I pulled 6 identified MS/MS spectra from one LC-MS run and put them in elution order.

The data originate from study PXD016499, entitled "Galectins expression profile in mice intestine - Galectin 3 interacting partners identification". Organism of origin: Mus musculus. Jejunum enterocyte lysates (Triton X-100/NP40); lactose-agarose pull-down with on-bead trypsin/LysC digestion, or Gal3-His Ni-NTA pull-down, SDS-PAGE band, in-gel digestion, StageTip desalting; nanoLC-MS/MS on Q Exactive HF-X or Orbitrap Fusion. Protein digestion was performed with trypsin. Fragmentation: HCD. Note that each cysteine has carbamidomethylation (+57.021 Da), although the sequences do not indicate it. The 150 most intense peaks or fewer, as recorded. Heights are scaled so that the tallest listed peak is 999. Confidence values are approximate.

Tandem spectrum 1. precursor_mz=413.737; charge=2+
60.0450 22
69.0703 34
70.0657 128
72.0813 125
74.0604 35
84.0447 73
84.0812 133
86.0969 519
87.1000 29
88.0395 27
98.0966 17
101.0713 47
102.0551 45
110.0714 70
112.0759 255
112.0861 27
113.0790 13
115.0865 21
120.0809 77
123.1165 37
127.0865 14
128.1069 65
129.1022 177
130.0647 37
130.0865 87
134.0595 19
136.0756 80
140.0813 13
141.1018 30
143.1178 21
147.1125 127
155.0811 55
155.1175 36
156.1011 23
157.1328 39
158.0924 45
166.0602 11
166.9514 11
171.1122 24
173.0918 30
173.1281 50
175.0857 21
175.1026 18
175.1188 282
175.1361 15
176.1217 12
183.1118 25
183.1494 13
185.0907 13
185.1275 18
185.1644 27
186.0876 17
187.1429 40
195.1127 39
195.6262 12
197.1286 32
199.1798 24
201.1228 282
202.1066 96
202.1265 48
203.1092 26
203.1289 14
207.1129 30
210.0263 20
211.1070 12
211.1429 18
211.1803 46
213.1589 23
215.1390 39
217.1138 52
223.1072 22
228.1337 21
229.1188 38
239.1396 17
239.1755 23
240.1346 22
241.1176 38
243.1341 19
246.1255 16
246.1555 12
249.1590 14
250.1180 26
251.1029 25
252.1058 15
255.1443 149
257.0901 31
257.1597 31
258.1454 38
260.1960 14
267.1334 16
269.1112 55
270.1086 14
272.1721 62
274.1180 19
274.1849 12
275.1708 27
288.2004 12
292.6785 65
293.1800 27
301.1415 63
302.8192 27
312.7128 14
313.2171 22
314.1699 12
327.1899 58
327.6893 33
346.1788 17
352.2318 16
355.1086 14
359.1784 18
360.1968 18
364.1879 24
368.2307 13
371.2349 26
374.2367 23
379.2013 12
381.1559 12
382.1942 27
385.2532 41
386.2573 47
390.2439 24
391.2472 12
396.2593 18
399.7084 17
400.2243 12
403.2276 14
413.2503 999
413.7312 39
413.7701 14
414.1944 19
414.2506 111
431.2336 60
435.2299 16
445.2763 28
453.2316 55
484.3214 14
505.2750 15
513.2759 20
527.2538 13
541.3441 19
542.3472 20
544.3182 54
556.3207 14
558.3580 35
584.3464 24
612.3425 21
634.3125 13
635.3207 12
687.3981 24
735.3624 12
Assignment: (ac)-PELAVQK
ID confidence: very strong
Close rivals: none in contention
Monoisotopic mass: 825.4596 Da | Backbone bonds with an ion: 6 of 6 | Protein: 26S proteasome non-ATPase regulatory subunit 7 (Psmd7, P26516) | Taxon: Mus musculus | Residues the ladder does not order: none
Peak assignments: 147.1125 = y(1) +K; 275.1708 = y(2) +Q; 374.2367 = y(3) +V; 445.2763 = y(4) +A; 558.3580 = y(5) +L; 687.3981 = y(6) +E; 269.1112 = b(2) +(ac)-PE; 382.1942 = b(3) +L; 453.2316 = b(4) +A; 129.1022 = y(1)-H2O; 130.0865 = y(1)-NH3; 257.1597 = y(2)-H2O; 258.1454 = y(2)-NH3; 251.1029 = b(2)-H2O; 364.1879 = b(3)-H2O; 112.0759 = a(1); 241.1176 = a(2); 413.7312 = p++; 314.1699 = internal ELA; 70.0657 = imm P; 72.0813 = imm V; 84.0447 = imm E-H2O; 84.0812 = imm K-NH3; 86.0969 = imm L/I; 101.0713 = imm Q; 102.0551 = imm E; 87.1000 = imm L/I isotope; 113.0790 = a(1) isotope

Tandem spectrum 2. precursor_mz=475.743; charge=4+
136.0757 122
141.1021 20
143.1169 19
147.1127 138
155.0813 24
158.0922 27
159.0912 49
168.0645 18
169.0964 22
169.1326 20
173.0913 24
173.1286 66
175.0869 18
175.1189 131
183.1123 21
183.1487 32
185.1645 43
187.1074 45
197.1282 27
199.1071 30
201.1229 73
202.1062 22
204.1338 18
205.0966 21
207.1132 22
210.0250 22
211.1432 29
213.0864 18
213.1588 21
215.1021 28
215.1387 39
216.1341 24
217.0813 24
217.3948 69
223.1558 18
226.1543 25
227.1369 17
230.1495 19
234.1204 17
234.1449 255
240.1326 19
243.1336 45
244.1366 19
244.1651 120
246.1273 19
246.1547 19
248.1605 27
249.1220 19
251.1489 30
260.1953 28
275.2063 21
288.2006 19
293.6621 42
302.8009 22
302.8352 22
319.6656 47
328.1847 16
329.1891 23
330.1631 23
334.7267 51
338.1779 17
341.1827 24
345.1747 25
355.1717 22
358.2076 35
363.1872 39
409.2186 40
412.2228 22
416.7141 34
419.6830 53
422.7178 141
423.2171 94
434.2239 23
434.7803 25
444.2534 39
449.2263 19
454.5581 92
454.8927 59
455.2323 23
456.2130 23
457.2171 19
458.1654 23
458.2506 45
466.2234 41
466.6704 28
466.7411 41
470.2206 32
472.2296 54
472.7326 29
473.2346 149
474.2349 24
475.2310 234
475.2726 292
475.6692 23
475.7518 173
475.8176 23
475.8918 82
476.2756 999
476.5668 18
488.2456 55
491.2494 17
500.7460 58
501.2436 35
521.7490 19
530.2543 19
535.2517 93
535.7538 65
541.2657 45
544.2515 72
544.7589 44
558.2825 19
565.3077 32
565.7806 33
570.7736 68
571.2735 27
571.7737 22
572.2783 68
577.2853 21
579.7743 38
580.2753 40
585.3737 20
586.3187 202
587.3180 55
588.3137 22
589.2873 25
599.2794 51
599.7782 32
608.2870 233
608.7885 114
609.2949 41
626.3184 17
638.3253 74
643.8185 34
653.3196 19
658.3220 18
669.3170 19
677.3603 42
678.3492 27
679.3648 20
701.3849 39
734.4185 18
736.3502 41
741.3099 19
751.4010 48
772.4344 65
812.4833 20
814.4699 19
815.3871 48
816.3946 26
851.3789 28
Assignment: RLTFCHQGSAGVLDNPK
ID confidence: very strong
Close rivals: none in contention
Monoisotopic mass: 1898.9421 Da | Backbone bonds with an ion: 12 of 16 | Protein: Dipeptidyl peptidase 9 (Dpp9, Q8BVG4) | Taxon: Mus musculus | Residues the ladder does not order: R1-C5
Peak assignments: 147.1127 = y(1) +K; 244.1651 = y(2) +P; 358.2076 = y(3) +N; 473.2346 = y(4) +D; 586.3187 = y(5) +L; 293.6621 = y(5)++; 678.3492 = b(5); 815.3871 = b(6) +H; 472.2296 = b(7)++ +Q; 500.7460 = b(8)++ +G; 544.2515 = b(9)++ +S; 579.7743 = b(10)++ +A; 608.2870 = b(11)++ +G; 226.1543 = y(2)-H2O; 227.1369 = y(2)-NH3; 341.1827 = y(3)-NH3; 456.2130 = y(4)-NH3; 251.1489 = b(4)-NH3++; 535.2517 = b(9)-H2O++; 570.7736 = b(10)-H2O++; 599.2794 = b(11)-H2O++; 328.1847 = internal VLD; 472.7326 = b(7)++ isotope; 474.2349 = y(4) isotope; 501.2436 = b(8)++ isotope; 535.7538 = b(9)-H2O++ isotope; 571.2735 = b(10)-H2O++ isotope; 571.7737 = b(10)-H2O++ 2nd isotope; 580.2753 = b(10)++ isotope; 587.3180 = y(5) isotope; 599.7782 = b(11)-H2O++ isotope; 608.7885 = b(11)++ isotope; 609.2949 = b(11)++ 2nd isotope; 816.3946 = b(6) isotope

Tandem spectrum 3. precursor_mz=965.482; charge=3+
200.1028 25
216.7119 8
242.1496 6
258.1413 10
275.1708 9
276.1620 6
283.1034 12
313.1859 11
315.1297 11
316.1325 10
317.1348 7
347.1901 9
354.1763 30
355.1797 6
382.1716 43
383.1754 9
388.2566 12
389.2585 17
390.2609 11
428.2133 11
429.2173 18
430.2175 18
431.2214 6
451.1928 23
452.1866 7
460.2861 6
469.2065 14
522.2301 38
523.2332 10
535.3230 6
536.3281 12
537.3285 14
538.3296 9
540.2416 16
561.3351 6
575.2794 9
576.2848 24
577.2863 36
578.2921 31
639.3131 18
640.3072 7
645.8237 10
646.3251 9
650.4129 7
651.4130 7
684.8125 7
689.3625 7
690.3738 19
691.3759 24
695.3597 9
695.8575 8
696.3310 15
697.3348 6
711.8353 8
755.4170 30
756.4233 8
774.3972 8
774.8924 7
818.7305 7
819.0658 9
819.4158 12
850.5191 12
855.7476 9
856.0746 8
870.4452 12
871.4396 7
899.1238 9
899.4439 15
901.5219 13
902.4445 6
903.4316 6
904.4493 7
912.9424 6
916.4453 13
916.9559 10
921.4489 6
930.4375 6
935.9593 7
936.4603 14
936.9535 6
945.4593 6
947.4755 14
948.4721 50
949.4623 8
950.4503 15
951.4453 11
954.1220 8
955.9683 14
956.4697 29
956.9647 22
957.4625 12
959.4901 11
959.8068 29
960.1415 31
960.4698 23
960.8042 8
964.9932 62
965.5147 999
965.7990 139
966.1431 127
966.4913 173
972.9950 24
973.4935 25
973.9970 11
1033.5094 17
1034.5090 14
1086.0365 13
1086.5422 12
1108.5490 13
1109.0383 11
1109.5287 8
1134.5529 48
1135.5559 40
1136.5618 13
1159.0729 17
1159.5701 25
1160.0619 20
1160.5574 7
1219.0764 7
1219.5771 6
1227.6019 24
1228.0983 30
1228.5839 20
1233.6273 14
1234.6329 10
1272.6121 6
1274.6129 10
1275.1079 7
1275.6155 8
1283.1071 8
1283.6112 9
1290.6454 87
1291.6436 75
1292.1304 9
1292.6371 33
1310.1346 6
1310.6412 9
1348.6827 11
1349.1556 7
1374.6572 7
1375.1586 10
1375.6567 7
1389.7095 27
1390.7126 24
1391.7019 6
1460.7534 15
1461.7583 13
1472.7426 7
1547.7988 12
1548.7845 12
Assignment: AQIQHTNQQCGRPLAQLPEFTEAEK
ID confidence: very strong
Close rivals: none in contention
Monoisotopic mass: 2893.4141 Da | Backbone bonds with an ion: 14 of 24 | Protein: Lactase/phlorizin hydrolase (Lct, F8VPT3) | Taxon: Mus musculus | Residues the ladder does not order: A1-Q2, N7-Q8, Q9-R12, P13-Q16, P18-E19, T21-E22
Peak assignments: 347.1901 = y(3) +AEK; 577.2863 = y(5) +TE; 950.4503 = y(8) +PEF; 1472.7426 = y(13); 1108.5490 = y(19)++; 1159.0729 = y(20)++ +T; 1227.6019 = y(21)++ +H; 200.1028 = b(2) +AQ; 313.1859 = b(3) +I; 921.4489 = b(8); 711.8353 = b(12)++; 916.4453 = b(16)++; 972.9950 = b(17)++ +L; 1086.0365 = b(19)++ +PE; 1274.6129 = b(22)++ +FTE; 1310.1346 = b(23)++ +A; 1374.6572 = b(24)++ +E; 258.1413 = y(2)-H2O; 1283.1071 = y(22)-NH3++; 903.4316 = b(8)-H2O; 959.4901 = p-H2O+++; 959.8068 = p-NH3+++; 951.4453 = y(8) isotope; 960.1415 = p-NH3+++ isotope; 960.4698 = p-NH3+++ 2nd isotope; 960.8042 = p-NH3+++ 3rd isotope; 973.4935 = b(17)++ isotope; 973.9970 = b(17)++ 2nd isotope; 1086.5422 = b(19)++ isotope; 1159.5701 = y(20)++ isotope; 1160.0619 = y(20)++ 2nd isotope; 1160.5574 = y(20)++ 3rd isotope; 1228.0983 = y(21)++ isotope; 1275.1079 = b(22)++ isotope; 1275.6155 = b(22)++ 2nd isotope; 1283.6112 = y(22)-NH3++ isotope; 1310.6412 = b(23)++ isotope; 1375.1586 = b(24)++ isotope; 1375.6567 = b(24)++ 2nd isotope

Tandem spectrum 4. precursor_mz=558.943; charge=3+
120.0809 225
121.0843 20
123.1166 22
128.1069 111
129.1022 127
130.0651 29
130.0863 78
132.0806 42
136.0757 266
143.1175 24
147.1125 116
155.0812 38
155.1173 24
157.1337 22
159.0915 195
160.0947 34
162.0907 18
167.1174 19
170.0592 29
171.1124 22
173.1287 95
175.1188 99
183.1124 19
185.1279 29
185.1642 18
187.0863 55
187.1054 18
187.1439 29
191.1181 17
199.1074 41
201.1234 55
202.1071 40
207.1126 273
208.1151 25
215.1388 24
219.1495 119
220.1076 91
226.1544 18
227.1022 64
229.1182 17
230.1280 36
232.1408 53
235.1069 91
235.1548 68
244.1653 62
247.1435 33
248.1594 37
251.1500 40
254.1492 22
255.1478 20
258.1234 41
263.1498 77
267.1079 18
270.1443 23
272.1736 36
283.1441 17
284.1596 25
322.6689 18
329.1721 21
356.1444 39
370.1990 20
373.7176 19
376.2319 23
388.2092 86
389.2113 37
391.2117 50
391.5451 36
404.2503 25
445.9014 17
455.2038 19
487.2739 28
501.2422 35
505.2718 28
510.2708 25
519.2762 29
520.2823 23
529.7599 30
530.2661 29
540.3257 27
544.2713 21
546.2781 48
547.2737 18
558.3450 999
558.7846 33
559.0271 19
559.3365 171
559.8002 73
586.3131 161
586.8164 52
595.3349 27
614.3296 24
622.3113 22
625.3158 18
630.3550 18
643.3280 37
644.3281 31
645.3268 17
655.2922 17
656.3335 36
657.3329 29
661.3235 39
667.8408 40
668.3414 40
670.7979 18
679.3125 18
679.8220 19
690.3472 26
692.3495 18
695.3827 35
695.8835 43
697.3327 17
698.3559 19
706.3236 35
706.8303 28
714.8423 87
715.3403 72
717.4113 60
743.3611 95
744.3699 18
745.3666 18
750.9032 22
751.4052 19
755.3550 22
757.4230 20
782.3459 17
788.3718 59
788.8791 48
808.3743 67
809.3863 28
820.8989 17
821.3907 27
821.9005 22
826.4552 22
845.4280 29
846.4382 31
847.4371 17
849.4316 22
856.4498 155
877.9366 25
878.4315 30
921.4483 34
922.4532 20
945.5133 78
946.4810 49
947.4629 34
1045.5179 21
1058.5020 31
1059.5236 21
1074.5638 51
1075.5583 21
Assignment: VFANGQHLFDFSHR
ID confidence: very strong
Close rivals: none in contention
Monoisotopic mass: 1673.8063 Da | Backbone bonds with an ion: 8 of 13 | Protein: Galectin-4 (Lgals4, Q8K419) | Taxon: Mus musculus | Residues the ladder does not order: N4-Q6, F9-D10, F11-H13
Peak assignments: 175.1188 = y(1) +R; 546.2781 = y(4) +FSH; 808.3743 = y(6) +FD; 921.4483 = y(7) +L; 1058.5020 = y(8) +H; 529.7599 = y(8)++; 679.3125 = y(11)++ +NGQ; 714.8423 = y(12)++ +A; 788.3718 = y(13)++ +F; 247.1435 = b(2) +VF; 706.3236 = y(12)-NH3++; 849.4316 = b(8)-H2O; 219.1495 = a(2); 120.0809 = imm F; 121.0843 = imm F isotope; 530.2661 = y(8)++ isotope; 706.8303 = y(12)-NH3++ isotope; 715.3403 = y(12)++ isotope; 788.8791 = y(13)++ isotope; 922.4532 = y(7) isotope
Probable co-eluting peptide: LHHVSSLAWLDEHTLVTTSHDASVK/5 at m/z 557.49, with 147.1125 = y(1); 251.1500 = b(2); 388.2092 = b(3); 404.2503 = y(4); 487.2739 = b(4); 519.2762 = y(5); 656.3335 = y(6)

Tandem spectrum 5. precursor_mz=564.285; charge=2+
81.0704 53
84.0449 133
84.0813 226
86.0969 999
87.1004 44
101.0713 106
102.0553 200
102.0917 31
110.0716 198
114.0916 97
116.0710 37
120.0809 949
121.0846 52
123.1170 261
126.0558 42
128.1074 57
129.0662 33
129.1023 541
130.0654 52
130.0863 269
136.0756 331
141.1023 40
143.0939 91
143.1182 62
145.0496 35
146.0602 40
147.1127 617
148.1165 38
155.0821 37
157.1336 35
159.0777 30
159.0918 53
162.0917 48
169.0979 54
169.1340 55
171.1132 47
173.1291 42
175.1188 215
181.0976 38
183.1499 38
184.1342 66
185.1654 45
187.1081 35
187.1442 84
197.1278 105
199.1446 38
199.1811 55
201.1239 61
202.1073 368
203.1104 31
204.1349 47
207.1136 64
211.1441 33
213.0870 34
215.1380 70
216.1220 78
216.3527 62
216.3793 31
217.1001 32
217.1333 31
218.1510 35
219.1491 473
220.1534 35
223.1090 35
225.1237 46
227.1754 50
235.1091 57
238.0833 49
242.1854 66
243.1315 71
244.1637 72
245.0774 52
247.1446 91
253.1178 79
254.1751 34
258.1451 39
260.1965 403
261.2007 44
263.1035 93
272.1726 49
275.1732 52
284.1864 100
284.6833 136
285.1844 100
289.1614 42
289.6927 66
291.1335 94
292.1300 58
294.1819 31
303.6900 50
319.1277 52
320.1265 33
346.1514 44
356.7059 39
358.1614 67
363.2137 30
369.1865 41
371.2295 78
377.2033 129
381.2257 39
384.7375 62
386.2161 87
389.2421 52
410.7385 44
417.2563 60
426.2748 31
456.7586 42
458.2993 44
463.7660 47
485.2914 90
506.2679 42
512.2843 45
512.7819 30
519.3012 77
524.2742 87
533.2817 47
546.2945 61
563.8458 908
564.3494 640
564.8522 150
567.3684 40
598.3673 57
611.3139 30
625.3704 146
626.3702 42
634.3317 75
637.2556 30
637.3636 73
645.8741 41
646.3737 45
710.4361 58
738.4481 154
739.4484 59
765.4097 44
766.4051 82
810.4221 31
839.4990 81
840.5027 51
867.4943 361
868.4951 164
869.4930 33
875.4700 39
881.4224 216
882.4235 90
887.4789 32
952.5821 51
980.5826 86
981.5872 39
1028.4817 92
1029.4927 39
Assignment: VFDELFTEK
ID confidence: very strong
Close rivals: none in contention
Monoisotopic mass: 1126.5546 Da | Backbone bonds with an ion: 7 of 8 | Protein: Sulfotransferase (Sult6b2, B7ZWN4) | Taxon: Mus musculus | Residues the ladder does not order: T7-E8
Peak assignments: 147.1127 = y(1) +K; 377.2033 = y(3) +TE; 524.2742 = y(4) +F; 637.3636 = y(5) +L; 766.4051 = y(6) +E; 881.4224 = y(7) +D; 1028.4817 = y(8) +F; 247.1446 = b(2) +VF; 129.1023 = y(1)-H2O; 130.0863 = y(1)-NH3; 258.1451 = y(2)-H2O; 506.2679 = y(4)-H2O; 219.1491 = a(2); 358.1614 = internal DEL; 84.0449 = imm E-H2O; 84.0813 = imm K-NH3; 86.0969 = imm L/I; 102.0553 = imm E; 120.0809 = imm F; 87.1004 = imm L/I isotope; 121.0846 = imm F isotope; 148.1165 = y(1) isotope; 220.1534 = a(2) isotope; 882.4235 = y(7) isotope; 1029.4927 = y(8) isotope

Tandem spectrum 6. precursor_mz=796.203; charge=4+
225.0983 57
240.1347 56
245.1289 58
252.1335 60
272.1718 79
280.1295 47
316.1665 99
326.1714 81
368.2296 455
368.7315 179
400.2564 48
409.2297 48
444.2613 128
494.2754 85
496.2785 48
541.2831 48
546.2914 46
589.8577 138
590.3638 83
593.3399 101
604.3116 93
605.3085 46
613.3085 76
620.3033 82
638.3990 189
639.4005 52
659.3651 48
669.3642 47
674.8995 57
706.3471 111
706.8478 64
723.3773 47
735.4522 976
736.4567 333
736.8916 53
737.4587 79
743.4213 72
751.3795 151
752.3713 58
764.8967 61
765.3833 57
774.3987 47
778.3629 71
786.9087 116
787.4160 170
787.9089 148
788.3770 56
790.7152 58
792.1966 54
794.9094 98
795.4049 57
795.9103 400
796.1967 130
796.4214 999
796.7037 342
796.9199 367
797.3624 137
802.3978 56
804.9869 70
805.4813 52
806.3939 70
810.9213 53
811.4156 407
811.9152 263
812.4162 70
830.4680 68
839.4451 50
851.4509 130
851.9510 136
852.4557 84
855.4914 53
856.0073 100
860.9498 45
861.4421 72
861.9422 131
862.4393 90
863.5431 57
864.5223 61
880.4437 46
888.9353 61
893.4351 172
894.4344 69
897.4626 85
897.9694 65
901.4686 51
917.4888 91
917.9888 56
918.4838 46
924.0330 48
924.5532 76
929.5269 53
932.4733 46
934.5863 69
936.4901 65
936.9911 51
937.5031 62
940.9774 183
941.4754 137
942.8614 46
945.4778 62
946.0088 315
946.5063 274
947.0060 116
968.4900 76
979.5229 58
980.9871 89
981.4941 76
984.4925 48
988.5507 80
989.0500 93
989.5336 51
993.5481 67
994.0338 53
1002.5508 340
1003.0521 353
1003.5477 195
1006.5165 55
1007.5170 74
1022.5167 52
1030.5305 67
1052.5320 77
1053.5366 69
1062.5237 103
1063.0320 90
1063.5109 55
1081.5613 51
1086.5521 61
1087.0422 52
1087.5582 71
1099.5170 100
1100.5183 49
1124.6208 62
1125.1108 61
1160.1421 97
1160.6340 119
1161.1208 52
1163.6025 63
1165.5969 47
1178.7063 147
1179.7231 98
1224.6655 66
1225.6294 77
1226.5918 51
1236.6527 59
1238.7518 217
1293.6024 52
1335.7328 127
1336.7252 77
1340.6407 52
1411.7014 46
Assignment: GSLVHVKDTDIAVHTFLGIPFAKPPVGPLR
ID confidence: strong
Close rivals: none in contention
Monoisotopic mass: 3180.7812 Da | Backbone bonds with an ion: 15 of 29 | Protein: Pyrethroid hydrolase Ces2e (Ces2e, Q8BK48) | Taxon: Mus musculus | Residues the ladder does not order: G1-H5, K7-D10, I11-A12, P20-F21, P25-R30
Peak assignments: 638.3990 = y(6); 735.4522 = y(7) +P; 368.2296 = y(7)++; 863.5431 = y(8) +K; 934.5863 = y(9) +A; 1178.7063 = y(11) +PF; 589.8577 = y(11)++; 674.8995 = y(13)++ +GI; 804.9869 = y(15)++ +FL; 924.0330 = y(17)++ +HT; 494.2754 = b(5); 593.3399 = b(6) +V; 1052.5320 = b(10); 1236.6527 = b(12) +IA; 1335.7328 = b(13) +V; 736.8916 = b(14)++ +H; 787.4160 = b(15)++ +T; 860.9498 = b(16)++ +F; 917.4888 = b(17)++ +L; 946.0088 = b(18)++ +G; 1002.5508 = b(19)++ +I; 1124.6208 = b(21)++ +PF; 1160.1421 = b(22)++ +A; 240.1347 = b(3)-H2O; 659.3651 = b(13)-H2O++; 993.5481 = b(19)-H2O++; 994.0338 = b(19)-NH3++; 245.1289 = internal PF; 316.1665 = internal PFA; 444.2613 = internal PFAK; 368.7315 = y(7)++ isotope; 590.3638 = y(11)++ isotope; 639.4005 = y(6) isotope; 736.4567 = y(7) isotope; 737.4587 = y(7) 2nd isotope; 805.4813 = y(15)++ isotope; 917.9888 = b(17)++ isotope; 918.4838 = b(17)++ 2nd isotope; 946.5063 = b(18)++ isotope; 947.0060 = b(18)++ 2nd isotope; 1003.0521 = b(19)++ isotope; 1003.5477 = b(19)++ 2nd isotope; 1053.5366 = b(10) isotope; 1160.6340 = b(22)++ isotope; 1336.7252 = b(13) isotope